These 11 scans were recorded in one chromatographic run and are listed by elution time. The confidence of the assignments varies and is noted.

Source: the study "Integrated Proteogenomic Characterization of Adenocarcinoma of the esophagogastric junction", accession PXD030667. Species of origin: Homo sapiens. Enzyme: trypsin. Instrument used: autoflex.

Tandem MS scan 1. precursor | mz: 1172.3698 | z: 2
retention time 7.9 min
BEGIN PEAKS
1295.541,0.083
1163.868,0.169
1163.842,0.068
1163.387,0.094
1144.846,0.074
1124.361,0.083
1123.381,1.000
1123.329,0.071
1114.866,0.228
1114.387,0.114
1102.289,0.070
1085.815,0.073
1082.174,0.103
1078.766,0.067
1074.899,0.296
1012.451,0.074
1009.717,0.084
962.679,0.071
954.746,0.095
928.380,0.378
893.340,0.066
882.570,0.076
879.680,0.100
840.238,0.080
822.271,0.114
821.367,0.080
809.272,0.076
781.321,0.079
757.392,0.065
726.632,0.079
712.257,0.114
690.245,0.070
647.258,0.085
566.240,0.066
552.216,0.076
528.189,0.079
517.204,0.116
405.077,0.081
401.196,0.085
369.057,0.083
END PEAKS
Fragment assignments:
781.321: y7
712.257: b7
1123.329: b10
1123.381: precursor-H3PO4^2
1163.387: precursor-H2O^2
1163.868: precursor-NH3^2
Best hit: AEGHSDDES(ph)DSEGS(ph)DSESTSR - 15% or AEGHSDDES(ph)DSEGSDS(ph)ESTSR - 5% or AEGHSDDESDS(ph)EGS(ph)DSESTSR - 5% or something else - 75%

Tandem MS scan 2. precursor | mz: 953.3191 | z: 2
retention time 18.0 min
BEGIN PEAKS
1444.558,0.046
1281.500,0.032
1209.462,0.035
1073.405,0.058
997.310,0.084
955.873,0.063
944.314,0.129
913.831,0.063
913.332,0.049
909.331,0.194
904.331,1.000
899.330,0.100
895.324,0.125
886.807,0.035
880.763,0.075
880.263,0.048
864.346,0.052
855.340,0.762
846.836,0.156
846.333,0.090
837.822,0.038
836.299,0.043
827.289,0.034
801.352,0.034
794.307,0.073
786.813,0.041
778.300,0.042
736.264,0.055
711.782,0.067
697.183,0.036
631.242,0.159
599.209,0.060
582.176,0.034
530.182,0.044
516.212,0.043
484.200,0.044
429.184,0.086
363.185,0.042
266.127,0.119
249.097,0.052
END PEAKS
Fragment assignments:
363.185: y3
530.182: y4
697.183: y5
997.310: y7
266.127: b2
429.184: b3
516.212: b4
631.242: b5
794.307: b6
909.331: b7
1209.462: b9
880.263: b13^2
599.209: y5-H3PO4
736.264: y6-H3PO4
899.330: y7-H3PO4
249.097: b2-NH3
904.331: precursor-H3PO4^2
944.314: precursor-H2O^2
880.763: b13^2 13C
Best hit: HQYSDYDYHS(ph)S(ph)SEK - 90% or HQYSDYDYHS(ph)SS(ph)EK - 5%
Mass error: -2.9 ppm

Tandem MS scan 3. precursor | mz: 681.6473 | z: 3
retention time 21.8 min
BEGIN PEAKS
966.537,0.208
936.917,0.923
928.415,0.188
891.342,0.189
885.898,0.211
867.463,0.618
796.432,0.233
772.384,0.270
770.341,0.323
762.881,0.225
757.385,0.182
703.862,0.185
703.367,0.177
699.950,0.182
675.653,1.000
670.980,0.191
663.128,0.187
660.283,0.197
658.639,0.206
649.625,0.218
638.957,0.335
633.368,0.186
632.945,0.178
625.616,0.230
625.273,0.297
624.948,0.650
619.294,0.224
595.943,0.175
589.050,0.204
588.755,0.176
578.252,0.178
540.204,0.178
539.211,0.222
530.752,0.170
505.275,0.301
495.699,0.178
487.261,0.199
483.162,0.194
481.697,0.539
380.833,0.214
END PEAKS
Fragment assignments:
505.275: y5
633.368: y6
796.432: y7
867.463: y8
966.537: y9
703.367: y14^2
595.943: y16^3
936.917: y17^2
624.948: y17^3
495.699: b9^2
539.211: b10^2
588.755: b11^2
762.881: y15-H2O^2
928.415: y17-NH3^2
483.162: b4-H2O
675.653: precursor-H2O^3
Best hit: AVSY(ph)HASGHSVAYKPGGFK - 45% or AVSYHAS(ph)GHSVAYKPGGFK - 25% or AVS(ph)YHASGHSVAYKPGGFK - 10% or AVSYHASGHS(ph)VAYKPGGFK - 5%

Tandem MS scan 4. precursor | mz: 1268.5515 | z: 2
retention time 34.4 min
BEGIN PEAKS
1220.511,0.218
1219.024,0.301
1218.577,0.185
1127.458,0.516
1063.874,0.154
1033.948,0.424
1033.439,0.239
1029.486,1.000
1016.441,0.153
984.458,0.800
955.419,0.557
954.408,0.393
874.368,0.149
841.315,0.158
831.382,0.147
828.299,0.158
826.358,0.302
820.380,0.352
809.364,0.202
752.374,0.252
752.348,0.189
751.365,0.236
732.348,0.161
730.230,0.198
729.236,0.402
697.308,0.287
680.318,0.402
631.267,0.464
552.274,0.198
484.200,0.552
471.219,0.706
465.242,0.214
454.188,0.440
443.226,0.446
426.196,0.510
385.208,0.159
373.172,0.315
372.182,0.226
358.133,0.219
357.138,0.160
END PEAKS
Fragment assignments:
729.236: y6
828.299: y7
1127.458: y10
1033.439: y19^2
358.133: b4
471.219: b5
697.308: b7
826.358: b8
954.408: b9
372.182: y3-H2O
373.172: y3-NH3
631.267: y6-H3PO4
831.382: y8-H3PO4
1029.486: y10-H3PO4
984.458: y19-H3PO4^2
454.188: b5-NH3
484.200: internal-PEEQ
680.318: internal-PEEQPV
1033.948: y19^2 13C
Best hit: AGDNIPEEQPVASTPTTVS(ph)DGENK - 90%
Mass error: -5.1 ppm

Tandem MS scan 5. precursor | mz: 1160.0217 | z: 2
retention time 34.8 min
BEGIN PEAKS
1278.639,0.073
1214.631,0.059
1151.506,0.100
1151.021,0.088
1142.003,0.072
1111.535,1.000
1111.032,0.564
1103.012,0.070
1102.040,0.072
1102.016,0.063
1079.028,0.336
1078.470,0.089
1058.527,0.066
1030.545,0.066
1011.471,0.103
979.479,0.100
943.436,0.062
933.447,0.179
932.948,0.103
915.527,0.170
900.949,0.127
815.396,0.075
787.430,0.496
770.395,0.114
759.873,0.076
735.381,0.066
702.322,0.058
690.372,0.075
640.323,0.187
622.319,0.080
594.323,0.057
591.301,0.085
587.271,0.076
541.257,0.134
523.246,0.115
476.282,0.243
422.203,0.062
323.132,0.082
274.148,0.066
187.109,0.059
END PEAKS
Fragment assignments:
476.282: y4
591.301: y5
690.372: y6
787.430: y7
915.527: y8
1030.545: y9
1278.639: y11
932.948: y17^2
770.395: y7-NH3
1214.631: y11-CH4SO
900.949: y17-CH4SO^2
1011.471: y19-NH3^2
541.257: b6-H3PO4
640.323: b7-H3PO4
943.436: b10-H3PO4
1111.032: precursor-H3PO4^2
1151.021: precursor-H2O^2
1151.506: precursor-NH3^2
187.109: internal-SV
933.447: y17^2 13C
1111.535: precursor-H3PO4^2 13C
Best hit: S(ph)ISSPSVSSETM(ox)DKPVDLSTR - 45% or SISS(ph)PSVSSETM(ox)DKPVDLSTR - 40% or SIS(ph)SPSVSSETM(ox)DKPVDLSTR - 10%

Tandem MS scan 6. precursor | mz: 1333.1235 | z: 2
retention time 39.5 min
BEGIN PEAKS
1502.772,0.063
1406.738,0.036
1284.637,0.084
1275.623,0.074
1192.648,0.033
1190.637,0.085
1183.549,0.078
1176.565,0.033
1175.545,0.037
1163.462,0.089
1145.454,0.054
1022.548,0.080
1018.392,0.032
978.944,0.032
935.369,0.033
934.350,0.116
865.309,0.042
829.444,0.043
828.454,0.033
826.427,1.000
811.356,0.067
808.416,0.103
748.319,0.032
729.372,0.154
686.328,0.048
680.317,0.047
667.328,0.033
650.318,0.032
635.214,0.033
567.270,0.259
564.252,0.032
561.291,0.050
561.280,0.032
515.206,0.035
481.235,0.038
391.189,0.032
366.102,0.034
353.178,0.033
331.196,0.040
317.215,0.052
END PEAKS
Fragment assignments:
317.215: y3
561.291: y5
729.372: y7
826.427: y8
1022.548: y10
1190.637: y12
1502.772: y15
1183.549: y23^2
934.350: b9
1163.462: b11
808.416: y8-H2O
567.270: b6-H3PO4
1145.454: b11-H2O
366.102: internal-PST(ph)
481.235: internal-PNTPA
Best hit: TPTPST(ph)PGDTQPNTPAPVPPAEDGIK - 55% or TPTPS(ph)TPGDTQPNTPAPVPPAEDGIK - 20% or T(ph)PTPSTPGDTQPNTPAPVPPAEDGIK - 5% or something else - 20%

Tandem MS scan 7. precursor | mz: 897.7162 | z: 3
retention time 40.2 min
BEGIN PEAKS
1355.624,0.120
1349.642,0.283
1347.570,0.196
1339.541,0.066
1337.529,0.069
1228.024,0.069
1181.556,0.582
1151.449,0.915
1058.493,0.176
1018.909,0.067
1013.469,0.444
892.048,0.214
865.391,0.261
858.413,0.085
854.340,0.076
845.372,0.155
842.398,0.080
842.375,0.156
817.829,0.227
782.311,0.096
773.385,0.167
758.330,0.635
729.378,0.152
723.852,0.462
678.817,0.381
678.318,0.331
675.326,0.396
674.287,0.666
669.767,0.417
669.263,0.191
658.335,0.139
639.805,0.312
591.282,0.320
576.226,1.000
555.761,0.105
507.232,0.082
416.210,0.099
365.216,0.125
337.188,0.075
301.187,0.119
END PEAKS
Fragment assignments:
301.187: y3
1337.529: b11
669.263: b11^2
782.311: b13^2
817.829: b14^2
555.761: b10-H3PO4^2
892.048: precursor-NH3^3
Best hit: T(ph)HTDSSEKELEPEAAEEALENGPK - 45% or THTDS(ph)SEKELEPEAAEEALENGPK - 5% or THTDSS(ph)EKELEPEAAEEALENGPK - 5% or something else - 45%

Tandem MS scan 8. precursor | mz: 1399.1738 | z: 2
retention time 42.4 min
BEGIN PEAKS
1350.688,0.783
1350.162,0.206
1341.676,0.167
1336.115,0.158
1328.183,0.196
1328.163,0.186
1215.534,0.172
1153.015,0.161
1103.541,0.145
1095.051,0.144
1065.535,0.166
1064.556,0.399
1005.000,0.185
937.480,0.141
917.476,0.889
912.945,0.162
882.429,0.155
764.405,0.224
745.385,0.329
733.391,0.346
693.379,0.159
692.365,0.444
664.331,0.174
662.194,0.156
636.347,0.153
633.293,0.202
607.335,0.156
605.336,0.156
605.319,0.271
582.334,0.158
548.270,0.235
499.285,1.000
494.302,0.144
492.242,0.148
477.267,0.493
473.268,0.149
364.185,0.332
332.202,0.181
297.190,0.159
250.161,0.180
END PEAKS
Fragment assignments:
499.285: y5
636.347: y6
733.391: y7
917.476: y9
1064.556: y10
364.185: b3
477.267: b4
605.336: b5
692.365: b6
297.190: y3-H2O
745.385: b7-H2O
1350.162: precursor-H3PO4^2
492.242: internal-YLQS
Best hit: TVYLQSALSSSTS(ph)AEKFPSPHPSPAK - 25% or TVYLQSALSSS(ph)TSAEKFPSPHPSPAK - 15% or TVYLQSALS(ph)SSTSAEKFPSPHPSPAK - 15% or TVYLQSALSS(ph)STSAEKFPSPHPSPAK - 15% or something else - 30%

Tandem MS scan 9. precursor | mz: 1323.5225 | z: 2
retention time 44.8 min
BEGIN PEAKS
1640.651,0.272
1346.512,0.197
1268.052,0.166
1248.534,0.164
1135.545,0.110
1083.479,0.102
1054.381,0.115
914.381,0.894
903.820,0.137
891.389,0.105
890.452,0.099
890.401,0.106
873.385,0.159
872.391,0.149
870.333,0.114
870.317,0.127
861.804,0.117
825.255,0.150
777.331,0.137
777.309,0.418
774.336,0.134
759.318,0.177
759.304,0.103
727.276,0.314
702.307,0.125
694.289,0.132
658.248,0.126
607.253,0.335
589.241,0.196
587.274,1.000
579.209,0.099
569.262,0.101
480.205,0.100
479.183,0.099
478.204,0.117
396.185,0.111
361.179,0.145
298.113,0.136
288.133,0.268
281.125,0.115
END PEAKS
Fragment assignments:
361.179: y3
587.274: y5
702.307: y6
914.381: y8
1346.512: y12
607.253: b4
694.289: b5
569.262: y5-H2O
1248.534: y12-H3PO4
1640.651: y15-H3PO4
298.113: b2-H2O
589.241: b4-H2O
777.309: b6-H2O
890.401: b7-H2O
891.389: b7-NH3
288.133: a2
478.204: internal-WYQ
480.205: internal-YQST
Best hit: EWYQSTIPQS(ph)PS(ph)PAPDDPEEGR - 90%
Mass error: -2.1 ppm

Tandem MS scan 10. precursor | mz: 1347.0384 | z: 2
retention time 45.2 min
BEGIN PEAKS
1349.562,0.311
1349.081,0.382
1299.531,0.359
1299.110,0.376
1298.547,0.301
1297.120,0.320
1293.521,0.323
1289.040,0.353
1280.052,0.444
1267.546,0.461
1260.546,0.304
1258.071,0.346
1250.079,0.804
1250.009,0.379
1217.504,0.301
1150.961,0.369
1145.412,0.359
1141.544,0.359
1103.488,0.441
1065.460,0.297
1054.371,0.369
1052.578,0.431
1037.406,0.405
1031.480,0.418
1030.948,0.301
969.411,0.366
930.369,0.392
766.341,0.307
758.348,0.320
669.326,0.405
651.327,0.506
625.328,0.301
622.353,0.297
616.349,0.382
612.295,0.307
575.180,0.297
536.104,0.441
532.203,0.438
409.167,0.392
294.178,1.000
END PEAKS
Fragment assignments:
294.178: y2
651.327: y5
1141.544: b10
625.328: b6-NH3
1037.406: b18-H3PO4^2
Best hit: NTVDLVTTC(cam)HIHS(ph)SS(ph)DDEIDFK - 25% or NTVDLVTTC(cam)HIHS(ph)S(ph)SDDEIDFK - 20% or NTVDLVTTC(cam)HIHSS(ph)S(ph)DDEIDFK - 5% or something else - 50%

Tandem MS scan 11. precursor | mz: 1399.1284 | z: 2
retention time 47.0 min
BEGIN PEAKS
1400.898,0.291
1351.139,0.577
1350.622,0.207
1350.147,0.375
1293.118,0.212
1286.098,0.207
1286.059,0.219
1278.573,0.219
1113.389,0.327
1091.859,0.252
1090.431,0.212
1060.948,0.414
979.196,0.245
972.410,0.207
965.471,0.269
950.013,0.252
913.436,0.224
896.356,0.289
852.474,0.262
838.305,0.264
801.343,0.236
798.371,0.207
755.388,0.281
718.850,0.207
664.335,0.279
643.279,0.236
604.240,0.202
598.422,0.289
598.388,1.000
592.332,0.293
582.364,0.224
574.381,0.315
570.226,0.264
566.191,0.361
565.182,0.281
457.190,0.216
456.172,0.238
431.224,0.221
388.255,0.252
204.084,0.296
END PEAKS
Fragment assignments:
388.255: y3
598.388: y5
798.371: b7-NH3
1350.147: precursor-H3PO4^2
Best hit: DIRSDVEES(ph)DSSEEAAAAQEPLQLK - 25% or DIRS(ph)DVEESDSSEEAAAAQEPLQLK - 20% or DIRSDVEESDS(ph)SEEAAAAQEPLQLK - 10% or DIRSDVEESDSS(ph)EEAAAAQEPLQLK - 5% or something else - 40%